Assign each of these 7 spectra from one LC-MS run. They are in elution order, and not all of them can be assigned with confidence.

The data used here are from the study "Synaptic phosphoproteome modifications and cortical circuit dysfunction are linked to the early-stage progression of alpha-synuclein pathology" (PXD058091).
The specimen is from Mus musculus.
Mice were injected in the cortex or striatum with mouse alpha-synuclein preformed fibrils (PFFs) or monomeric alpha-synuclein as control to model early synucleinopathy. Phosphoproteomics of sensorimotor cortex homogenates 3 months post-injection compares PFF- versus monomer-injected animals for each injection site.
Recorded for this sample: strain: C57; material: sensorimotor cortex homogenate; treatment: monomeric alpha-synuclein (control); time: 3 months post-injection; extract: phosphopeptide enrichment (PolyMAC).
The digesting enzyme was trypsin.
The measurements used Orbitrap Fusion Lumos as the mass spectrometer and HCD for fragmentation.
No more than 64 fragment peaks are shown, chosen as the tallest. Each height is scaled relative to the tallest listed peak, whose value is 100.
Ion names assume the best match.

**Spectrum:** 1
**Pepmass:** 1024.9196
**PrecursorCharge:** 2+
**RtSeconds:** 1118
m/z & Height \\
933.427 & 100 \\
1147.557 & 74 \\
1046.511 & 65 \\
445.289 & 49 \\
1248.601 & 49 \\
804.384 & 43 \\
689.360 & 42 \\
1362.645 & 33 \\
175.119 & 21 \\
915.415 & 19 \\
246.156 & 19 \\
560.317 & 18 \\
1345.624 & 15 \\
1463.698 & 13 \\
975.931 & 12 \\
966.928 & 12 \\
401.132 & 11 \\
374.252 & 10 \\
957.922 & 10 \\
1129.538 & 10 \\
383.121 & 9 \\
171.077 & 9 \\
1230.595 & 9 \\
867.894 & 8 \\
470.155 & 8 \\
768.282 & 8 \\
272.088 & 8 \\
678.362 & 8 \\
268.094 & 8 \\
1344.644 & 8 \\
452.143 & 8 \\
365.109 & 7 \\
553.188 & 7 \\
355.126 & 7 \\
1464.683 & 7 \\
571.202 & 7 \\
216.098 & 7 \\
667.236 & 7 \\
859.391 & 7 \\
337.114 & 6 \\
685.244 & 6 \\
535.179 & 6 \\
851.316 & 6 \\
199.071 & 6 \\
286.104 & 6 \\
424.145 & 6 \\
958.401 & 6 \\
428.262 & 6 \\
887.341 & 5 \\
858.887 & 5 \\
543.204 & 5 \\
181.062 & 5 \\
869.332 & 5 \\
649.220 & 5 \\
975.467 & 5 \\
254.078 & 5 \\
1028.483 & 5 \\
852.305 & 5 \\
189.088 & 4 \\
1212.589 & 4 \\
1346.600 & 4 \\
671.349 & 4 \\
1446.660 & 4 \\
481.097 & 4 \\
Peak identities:
| m/z | ion |
|---|---|
| 175.119 | y1 +R |
| 246.156 | y2 +A |
| 374.252 | y3 +K |
| 445.289 | y4 +A |
| 560.317 | y5 +D |
| 689.360 | y6 +E |
| 804.384 | y7 +D |
| 933.427 | y8 +E |
| 1046.511 | y9 +I |
| 1147.557 | y10 +T |
| 1248.601 | y11 +T |
| 1362.645 | y12 +N |
| 1463.698 | y13 +T |
| 428.262 | y4-NH3 |
| 671.349 | y6-H2O |
| 915.415 | y8-H2O |
| 1129.538 | y10-H2O |
| 1230.595 | y11-H2O |
| 1344.644 | y12-H2O |
| 1345.624 | y12-NH3 |
| 1446.660 | y13-NH3 |
| 867.894 | y16-H3PO4²⁺ |
| 199.071 | b2-H2O |
| 286.104 | b3-H3PO4 |
| 401.132 | b4-H3PO4 |
| 481.097 | b4-H2O |
| 189.088 | a2 |
| 975.931 | parent-H3PO4²⁺ |
| 216.098 | internal TN |
First choice: ESS[Phospho]DSTNTTIEDEDAKAR
Confidence in the match: leaning, 80%
Alternative assignments: ES[Phospho]SDSTNTTIEDEDAKAR (doubtful, 15%)
The peaks do not settle the modification site.
Protein match: Calcium/calmodulin-dependent protein kinase type II subunit beta (Camk2b, P28652)

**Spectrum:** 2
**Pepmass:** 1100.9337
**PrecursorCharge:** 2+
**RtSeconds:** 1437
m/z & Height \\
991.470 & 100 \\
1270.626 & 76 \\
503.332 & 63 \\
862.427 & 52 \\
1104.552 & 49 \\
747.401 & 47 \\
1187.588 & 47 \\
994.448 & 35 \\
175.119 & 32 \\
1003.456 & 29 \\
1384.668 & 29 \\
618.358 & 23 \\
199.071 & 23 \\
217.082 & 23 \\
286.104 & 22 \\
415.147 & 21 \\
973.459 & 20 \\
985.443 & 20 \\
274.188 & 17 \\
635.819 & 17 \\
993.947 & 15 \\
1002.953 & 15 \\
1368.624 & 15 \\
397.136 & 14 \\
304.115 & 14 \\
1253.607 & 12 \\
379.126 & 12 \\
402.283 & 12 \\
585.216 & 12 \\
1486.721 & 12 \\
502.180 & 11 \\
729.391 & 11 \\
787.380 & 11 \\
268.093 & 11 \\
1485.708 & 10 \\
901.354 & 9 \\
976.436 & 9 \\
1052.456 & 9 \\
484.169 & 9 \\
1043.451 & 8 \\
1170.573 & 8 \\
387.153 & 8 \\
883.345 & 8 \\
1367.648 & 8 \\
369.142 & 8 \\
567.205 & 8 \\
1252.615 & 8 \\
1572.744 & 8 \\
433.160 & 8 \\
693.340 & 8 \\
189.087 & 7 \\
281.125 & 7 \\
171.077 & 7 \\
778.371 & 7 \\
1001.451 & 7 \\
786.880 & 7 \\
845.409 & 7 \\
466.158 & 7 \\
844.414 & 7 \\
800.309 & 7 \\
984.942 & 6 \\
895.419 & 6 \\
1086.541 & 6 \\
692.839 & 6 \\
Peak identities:
| m/z | ion |
|---|---|
| 175.119 | y1 +R |
| 274.188 | y2 +V |
| 402.283 | y3 +K |
| 503.332 | y4 +T |
| 618.358 | y5 +D |
| 747.401 | y6 +E |
| 862.427 | y7 +D |
| 991.470 | y8 +E |
| 1104.552 | y9 +I |
| 217.082 | b2 +ES |
| 304.115 | b3 +S |
| 433.160 | b4 +E |
| 729.391 | y6-H2O |
| 844.414 | y7-H2O |
| 845.409 | y7-NH3 |
| 973.459 | y8-H2O |
| 1086.541 | y9-H2O |
| 1187.588 | y10-H3PO4 |
| 199.071 | b2-H2O |
| 286.104 | b3-H2O |
| 415.147 | b4-H2O |
| 502.180 | b5-H2O |
| 189.087 | a2 |
First choice: ESSESTNT[Phospho]T[Phospho]IEDEDTKVR
Confidence in the match: doubtful, 35%
Alternative assignments: ESSES[Phospho]TNTT[Phospho]IEDEDTKVR (doubtful, 30%); ESSEST[Phospho]NTT[Phospho]IEDEDTKVR (doubtful, 25%)
The peaks do not settle the modification site.
Protein match: Calcium/calmodulin-dependent protein kinase type II subunit alpha (Camk2a, P11798)

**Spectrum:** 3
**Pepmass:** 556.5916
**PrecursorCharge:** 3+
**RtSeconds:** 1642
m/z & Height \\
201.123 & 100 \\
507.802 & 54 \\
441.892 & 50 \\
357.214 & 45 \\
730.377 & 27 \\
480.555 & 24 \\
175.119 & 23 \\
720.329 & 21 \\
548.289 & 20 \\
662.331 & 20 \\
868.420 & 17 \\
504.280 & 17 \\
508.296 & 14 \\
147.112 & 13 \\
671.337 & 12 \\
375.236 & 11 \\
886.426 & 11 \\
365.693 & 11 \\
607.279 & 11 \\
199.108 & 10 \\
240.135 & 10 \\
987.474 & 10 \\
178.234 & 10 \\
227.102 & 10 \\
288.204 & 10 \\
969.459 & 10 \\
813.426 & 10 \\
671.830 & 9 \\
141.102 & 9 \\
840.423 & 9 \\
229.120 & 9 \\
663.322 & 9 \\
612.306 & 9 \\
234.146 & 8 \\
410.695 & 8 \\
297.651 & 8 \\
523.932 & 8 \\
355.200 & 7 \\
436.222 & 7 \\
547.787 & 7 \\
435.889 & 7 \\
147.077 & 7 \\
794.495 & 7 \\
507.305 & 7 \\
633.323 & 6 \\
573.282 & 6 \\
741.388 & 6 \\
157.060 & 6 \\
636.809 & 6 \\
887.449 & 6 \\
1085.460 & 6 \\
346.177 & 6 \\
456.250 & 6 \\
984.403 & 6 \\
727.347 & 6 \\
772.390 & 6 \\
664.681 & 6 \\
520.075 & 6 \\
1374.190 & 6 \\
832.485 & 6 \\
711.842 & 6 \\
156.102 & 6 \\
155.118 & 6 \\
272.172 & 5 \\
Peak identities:
| m/z | ion |
|---|---|
| 175.119 | y1 +R |
| 288.204 | y2 +I |
| 375.236 | y3 +S |
| 504.280 | y4 +E |
| 633.323 | y5 +E |
| 730.377 | y6 +P |
| 365.693 | y6²⁺ |
| 984.403 | y8 +SS[Phospho] |
| 1085.460 | y9 +T |
| 607.279 | y10²⁺ +K |
| 720.329 | y12²⁺ +PE |
| 480.555 | y12³⁺ |
| 229.120 | b2 +DI |
| 886.426 | y8-H3PO4 |
| 987.474 | y9-H3PO4 |
| 671.337 | y12-H3PO4²⁺ |
| 840.423 | b8-H3PO4 |
| 201.123 | a2 |
| 523.932 | parent-H3PO4³⁺ |
| 355.200 | internal PEK |
| 456.250 | internal PEKT |
First choice: DIPEKTSS[Phospho]PEESIR
Confidence in the match: leaning, 70%
Alternative assignments: DIPEKTS[Phospho]SPEESIR (doubtful, 25%)
The peaks do not settle the modification site.
Protein match: Talin-2 (Tln2, Q71LX4)

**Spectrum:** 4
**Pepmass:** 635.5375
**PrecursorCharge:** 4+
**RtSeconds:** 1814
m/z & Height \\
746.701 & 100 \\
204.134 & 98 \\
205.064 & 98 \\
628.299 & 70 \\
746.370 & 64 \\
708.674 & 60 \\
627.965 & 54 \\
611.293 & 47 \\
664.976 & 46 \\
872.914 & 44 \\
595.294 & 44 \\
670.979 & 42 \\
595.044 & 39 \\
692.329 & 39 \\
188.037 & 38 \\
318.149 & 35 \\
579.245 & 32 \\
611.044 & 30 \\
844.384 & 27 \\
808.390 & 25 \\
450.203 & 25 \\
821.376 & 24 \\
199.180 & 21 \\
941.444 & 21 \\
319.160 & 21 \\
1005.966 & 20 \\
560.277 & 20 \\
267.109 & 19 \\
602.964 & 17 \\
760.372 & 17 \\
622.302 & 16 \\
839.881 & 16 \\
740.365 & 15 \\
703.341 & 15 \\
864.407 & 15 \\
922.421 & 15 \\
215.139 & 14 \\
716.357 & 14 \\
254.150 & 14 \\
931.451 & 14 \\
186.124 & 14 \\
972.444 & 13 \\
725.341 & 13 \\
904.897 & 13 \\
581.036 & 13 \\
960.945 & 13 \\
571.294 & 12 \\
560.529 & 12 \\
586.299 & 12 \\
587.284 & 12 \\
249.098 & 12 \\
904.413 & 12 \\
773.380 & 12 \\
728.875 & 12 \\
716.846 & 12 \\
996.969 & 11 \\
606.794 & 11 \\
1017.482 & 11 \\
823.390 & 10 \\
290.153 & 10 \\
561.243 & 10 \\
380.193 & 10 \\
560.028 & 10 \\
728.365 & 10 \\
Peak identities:
| m/z | ion |
|---|---|
| 204.134 | y2 +GK |
| 319.160 | y3 +D |
| 450.203 | y4 +M |
| 579.245 | y5 +E |
| 692.329 | y6 +I |
| 821.376 | y7 +E |
| 922.421 | y8 +T |
| 205.064 | b2 +GM[Oxidation] |
| 318.149 | b3 +I |
| 560.277 | b5 +IE |
| 186.124 | y2-H2O |
| 904.413 | y8-H2O |
| 808.390 | y15-H3PO4²⁺ |
| 872.914 | y16-H3PO4²⁺ |
| 941.444 | y17-H3PO4²⁺ |
| 1005.966 | y18-H3PO4²⁺ |
| 254.150 | b3-CH4SO |
| 760.372 | b14-H3PO4²⁺ |
| 290.153 | a3 |
| 611.044 | parent-H3PO4⁴⁺ |
| 380.193 | internal IEH |
| 611.293 | parent-H3PO4⁴⁺ isotope |
First choice: GM[Oxidation]IIEHEGDRPAS[Phospho]KTEIEMDGK
Confidence in the match: confident, 98%
Alternative assignments: none close
PTMs: oxidation on M2 and phosphorylation on S13; Chemical formula: C101H168N29O41PS2; Share of listed intensity explained: 40%; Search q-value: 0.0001

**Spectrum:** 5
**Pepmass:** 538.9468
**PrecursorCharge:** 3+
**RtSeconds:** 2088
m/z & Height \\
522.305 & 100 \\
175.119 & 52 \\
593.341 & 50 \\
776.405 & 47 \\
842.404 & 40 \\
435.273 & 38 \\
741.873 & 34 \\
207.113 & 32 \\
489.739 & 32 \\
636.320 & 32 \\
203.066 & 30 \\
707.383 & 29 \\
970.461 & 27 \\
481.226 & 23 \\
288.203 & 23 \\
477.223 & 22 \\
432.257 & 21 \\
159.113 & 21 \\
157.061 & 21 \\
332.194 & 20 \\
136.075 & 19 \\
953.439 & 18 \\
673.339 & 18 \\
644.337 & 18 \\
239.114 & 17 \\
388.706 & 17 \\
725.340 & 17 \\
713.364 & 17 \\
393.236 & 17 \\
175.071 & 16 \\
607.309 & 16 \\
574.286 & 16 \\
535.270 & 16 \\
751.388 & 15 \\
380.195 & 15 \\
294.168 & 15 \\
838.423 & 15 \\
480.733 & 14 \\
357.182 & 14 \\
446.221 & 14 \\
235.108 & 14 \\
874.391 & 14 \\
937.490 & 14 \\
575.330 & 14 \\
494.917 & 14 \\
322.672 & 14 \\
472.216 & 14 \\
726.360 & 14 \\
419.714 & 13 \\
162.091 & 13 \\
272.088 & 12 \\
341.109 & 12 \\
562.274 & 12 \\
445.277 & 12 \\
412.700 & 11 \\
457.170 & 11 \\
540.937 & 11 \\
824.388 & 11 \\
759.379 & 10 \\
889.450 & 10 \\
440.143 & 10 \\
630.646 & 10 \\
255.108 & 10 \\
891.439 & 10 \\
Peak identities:
| m/z | ion |
|---|---|
| 332.194 | y3 +GQK |
| 445.277 | y4 +I |
| 294.168 | b2 +RH |
| 393.236 | b3 +V |
| 726.360 | b6 +FGE |
First choice: RHVFGESDELIGQK
Confidence in the match: fairly confident, 90%
Alternative assignments: none close
PTMs: none; Chemical formula: C70H111N21O23; Share of listed intensity explained: 6%; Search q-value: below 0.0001; Protein match: Triosephosphate isomerase (Tpi1, P17751)

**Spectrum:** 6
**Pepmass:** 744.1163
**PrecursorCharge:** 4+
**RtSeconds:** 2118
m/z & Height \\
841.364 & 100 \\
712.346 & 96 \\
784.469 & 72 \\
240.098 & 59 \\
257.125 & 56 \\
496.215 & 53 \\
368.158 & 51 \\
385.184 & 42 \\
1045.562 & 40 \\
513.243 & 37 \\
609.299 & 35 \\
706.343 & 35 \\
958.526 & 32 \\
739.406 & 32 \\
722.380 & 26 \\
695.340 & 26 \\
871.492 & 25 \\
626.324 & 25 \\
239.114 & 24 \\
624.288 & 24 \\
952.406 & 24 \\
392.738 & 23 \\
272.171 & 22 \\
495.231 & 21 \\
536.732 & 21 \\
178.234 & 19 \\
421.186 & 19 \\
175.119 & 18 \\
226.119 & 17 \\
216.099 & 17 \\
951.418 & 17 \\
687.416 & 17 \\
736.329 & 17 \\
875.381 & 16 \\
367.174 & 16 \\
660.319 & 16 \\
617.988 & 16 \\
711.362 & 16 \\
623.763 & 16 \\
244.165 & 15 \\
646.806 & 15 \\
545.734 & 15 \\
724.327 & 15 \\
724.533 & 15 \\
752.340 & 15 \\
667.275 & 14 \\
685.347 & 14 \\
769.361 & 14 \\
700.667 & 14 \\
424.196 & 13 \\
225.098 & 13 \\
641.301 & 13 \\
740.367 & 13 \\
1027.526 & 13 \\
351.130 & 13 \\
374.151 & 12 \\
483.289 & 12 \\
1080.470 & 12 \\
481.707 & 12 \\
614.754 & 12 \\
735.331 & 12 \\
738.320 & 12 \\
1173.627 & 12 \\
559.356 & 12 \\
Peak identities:
| m/z | ion |
|---|---|
| 374.151 | y3 +HMS |
| 841.364 | y7 |
| 421.186 | y7²⁺ |
| 257.125 | b2 +QQ |
| 385.184 | b3 +Q |
| 513.243 | b4 +Q |
| 626.324 | b5 +L |
| 739.406 | b6 +L |
| 951.418 | y8-H2O |
| 952.406 | y8-NH3 |
| 239.114 | b2-H2O |
| 240.098 | b2-NH3 |
| 367.174 | b3-H2O |
| 368.158 | b3-NH3 |
| 495.231 | b4-H2O |
| 496.215 | b4-NH3 |
| 609.299 | b5-NH3 |
| 722.380 | b6-NH3 |
| 226.119 | internal QP |
First choice: QQQQLLIQQQQQQQQQQPQQNHMS
Confidence in the match: fairly confident, 90%
Alternative assignments: none close
PTMs: none; Chemical formula: C121H197N43O43S; Share of listed intensity explained: 42%; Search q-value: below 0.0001; Protein match: Protein lin-7 homolog A (Lin7a, Q8JZS0)

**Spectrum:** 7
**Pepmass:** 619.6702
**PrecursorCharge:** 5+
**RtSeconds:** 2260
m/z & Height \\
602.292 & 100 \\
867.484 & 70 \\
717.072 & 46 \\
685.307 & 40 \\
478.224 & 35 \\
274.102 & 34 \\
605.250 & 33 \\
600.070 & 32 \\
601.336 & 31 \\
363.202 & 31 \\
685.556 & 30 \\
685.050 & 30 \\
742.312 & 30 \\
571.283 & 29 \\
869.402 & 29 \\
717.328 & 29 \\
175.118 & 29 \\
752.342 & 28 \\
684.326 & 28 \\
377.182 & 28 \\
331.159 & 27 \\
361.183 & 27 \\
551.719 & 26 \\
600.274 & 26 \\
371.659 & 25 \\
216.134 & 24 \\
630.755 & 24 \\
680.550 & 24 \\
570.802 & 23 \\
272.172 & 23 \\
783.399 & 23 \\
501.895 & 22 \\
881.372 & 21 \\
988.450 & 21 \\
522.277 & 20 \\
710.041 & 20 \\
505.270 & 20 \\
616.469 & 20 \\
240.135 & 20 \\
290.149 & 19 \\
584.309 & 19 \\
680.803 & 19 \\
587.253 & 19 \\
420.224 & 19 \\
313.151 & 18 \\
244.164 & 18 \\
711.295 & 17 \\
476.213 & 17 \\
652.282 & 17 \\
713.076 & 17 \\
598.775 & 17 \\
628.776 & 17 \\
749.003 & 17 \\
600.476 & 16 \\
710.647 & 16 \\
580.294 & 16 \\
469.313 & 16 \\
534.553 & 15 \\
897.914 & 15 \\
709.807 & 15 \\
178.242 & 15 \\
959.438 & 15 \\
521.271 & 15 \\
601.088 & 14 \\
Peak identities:
| m/z | ion |
|---|---|
| 175.118 | y1 +R |
| 361.183 | y3 +GE |
| 476.213 | y4 +D |
| 605.250 | y5 +E |
| 742.312 | y6 +H |
| 371.659 | y6²⁺ |
| 551.719 | y10²⁺ |
| 630.755 | y12²⁺ +GT |
| 600.070 | parent-H3PO4⁵⁺ |
| 600.274 | parent-H3PO4⁵⁺ isotope |
| 600.476 | parent-H3PO4⁵⁺ 2nd isotope |
First choice: MKLDHELS[Phospho]LDRESEAGTGSSEHEDGER
Confidence in the match: tentative, 45%
Alternative assignments: MKLDHELSLDRES[Phospho]EAGTGSSEHEDGER (doubtful, 35%)
The peaks do not settle the modification site.
Protein match: DmX-like protein 2 (Dmxl2, Q8BPN8)